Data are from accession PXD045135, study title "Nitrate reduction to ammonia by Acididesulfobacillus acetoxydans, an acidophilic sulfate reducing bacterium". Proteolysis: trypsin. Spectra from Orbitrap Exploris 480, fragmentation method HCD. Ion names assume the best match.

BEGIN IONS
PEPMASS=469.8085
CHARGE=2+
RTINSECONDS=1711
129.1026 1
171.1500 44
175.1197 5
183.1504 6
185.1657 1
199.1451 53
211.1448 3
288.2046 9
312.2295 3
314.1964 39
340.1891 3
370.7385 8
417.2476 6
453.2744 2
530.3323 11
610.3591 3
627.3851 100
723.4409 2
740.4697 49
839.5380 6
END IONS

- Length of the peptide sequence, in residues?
  Residue count: 8.

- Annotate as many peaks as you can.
  171.1500 (a2), 175.1197 (y1), 183.1504 (int(LP-28)), 199.1451 (b2), 211.1448 (int(LP)), 288.2046 (y2), 312.2295 (b3), 314.1964 (y5^2+), 340.1891 (int(PIE)), 370.7385 (y6^2+), 417.2476 (y3), 453.2744 (int(LPIE)), 530.3323 (y4), 610.3591 (y5-17), 627.3851 (y5), 723.4409 (y6-17), 740.4697 (y6), 839.5380 (y7)

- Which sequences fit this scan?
  VVLPIELR - 0.99

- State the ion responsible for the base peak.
  For m/z 627.3851, the assignment is y5: the last 5 residues (PIELR), charge 1+.

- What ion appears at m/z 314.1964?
  The ion at m/z 314.1964 is y5^2+, corresponding to the last 5 residues (PIELR), charge 2+.